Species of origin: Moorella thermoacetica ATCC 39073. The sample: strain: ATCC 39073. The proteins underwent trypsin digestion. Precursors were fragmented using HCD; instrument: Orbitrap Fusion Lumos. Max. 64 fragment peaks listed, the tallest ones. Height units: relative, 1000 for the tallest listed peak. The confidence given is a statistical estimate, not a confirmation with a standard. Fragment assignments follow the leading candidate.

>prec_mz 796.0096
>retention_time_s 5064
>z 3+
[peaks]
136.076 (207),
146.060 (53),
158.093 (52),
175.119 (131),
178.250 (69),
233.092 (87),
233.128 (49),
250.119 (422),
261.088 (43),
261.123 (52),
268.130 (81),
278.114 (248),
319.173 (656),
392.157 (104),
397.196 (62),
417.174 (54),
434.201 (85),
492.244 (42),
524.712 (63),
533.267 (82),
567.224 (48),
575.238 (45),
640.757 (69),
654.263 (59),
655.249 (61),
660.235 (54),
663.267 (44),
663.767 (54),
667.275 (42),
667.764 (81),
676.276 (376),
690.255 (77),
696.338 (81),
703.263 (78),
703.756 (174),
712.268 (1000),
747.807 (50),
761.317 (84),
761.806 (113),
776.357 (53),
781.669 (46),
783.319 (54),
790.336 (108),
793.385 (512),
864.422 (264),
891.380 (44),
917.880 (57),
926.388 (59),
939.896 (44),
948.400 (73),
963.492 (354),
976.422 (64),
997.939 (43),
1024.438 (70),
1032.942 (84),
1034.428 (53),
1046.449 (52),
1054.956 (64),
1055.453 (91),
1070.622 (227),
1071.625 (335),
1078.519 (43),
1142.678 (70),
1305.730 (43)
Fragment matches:
mz,ion
175.119,y1
319.173,y3
434.201,y4
533.267,y5
696.338,y6
793.385,y7
397.196,y7++
864.422,y8
963.492,y9
891.380,y16++
948.400,y17++
997.939,y18++
1054.956,y19++
278.114,b2
392.157,b3
158.093,y1-NH3
417.174,y4-NH3
776.357,y7-NH3
939.896,y17-NH3++
1046.449,y19-NH3++
261.088,b2-NH3
250.119,a2
790.336,prec-NH3+++
233.128,int. PY-CO
261.123,int. PY
136.076,Imm-Y
1055.453,y19++ M+1
Call: NYNVNGVNYTMDVAPYVDSGR with a calcium ion in place of two protons (+37.947 Da); the site is not settled
Confidence in the match: 90%
Also possible: -